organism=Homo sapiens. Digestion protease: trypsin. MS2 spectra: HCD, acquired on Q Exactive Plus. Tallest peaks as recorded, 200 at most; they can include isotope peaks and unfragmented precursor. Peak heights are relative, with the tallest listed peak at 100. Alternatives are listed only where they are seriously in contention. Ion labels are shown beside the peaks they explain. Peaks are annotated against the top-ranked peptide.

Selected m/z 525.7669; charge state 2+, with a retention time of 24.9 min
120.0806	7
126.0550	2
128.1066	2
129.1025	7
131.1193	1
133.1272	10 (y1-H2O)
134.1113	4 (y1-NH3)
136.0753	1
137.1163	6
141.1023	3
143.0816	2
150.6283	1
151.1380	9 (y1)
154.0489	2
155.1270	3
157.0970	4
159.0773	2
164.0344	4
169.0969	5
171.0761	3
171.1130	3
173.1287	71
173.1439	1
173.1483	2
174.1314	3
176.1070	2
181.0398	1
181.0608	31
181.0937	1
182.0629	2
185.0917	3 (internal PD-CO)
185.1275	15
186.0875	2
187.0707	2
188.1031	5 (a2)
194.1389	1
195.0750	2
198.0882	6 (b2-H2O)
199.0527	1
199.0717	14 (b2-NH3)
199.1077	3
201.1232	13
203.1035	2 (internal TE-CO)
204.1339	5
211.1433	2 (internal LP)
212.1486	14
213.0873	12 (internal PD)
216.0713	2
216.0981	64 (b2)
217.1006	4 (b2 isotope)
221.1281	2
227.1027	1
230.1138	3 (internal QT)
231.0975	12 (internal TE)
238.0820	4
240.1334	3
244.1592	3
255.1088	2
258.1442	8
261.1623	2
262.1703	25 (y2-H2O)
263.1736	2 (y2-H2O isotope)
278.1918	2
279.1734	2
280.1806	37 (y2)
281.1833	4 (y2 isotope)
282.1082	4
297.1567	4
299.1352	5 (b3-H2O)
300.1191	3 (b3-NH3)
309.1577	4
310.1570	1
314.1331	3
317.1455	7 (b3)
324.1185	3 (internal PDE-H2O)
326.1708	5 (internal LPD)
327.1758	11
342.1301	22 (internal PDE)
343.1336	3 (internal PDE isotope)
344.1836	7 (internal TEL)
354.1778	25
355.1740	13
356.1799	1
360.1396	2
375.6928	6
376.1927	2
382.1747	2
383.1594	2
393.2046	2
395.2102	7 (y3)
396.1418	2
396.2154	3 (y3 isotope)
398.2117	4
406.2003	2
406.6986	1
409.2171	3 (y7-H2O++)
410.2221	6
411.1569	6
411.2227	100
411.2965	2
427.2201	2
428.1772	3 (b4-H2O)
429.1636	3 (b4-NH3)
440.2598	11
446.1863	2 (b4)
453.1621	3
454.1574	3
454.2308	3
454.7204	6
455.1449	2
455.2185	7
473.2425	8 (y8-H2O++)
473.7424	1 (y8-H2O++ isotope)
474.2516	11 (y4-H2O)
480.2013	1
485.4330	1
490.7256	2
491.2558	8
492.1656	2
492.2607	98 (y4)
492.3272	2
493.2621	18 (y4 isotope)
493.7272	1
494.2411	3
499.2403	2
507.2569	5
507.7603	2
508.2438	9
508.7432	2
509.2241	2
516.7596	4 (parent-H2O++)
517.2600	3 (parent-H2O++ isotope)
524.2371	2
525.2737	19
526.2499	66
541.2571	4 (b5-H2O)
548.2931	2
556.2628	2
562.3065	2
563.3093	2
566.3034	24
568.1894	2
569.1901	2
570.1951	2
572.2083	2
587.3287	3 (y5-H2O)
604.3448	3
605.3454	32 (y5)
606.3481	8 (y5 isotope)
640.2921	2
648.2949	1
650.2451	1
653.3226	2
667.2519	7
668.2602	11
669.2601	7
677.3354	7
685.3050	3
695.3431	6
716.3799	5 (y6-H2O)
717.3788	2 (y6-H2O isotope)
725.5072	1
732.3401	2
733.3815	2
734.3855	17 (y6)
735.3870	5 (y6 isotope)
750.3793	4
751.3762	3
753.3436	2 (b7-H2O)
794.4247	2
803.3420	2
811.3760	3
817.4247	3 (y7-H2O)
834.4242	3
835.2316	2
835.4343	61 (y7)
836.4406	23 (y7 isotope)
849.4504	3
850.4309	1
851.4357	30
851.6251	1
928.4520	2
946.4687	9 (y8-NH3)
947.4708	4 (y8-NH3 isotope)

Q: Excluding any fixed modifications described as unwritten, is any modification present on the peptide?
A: Reportable modification: yes; a SILAC label on K9.

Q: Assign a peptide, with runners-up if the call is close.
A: SQTELPDEK[+4.0251]
Confidence: 0.99

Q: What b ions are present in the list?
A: b2, b3 and b4.

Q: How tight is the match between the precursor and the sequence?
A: The calculated m/z comes out at 525.7662, for an error of +1.3 ppm.

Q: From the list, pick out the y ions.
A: y1, y2, y3, y4, y5, y6 and y7.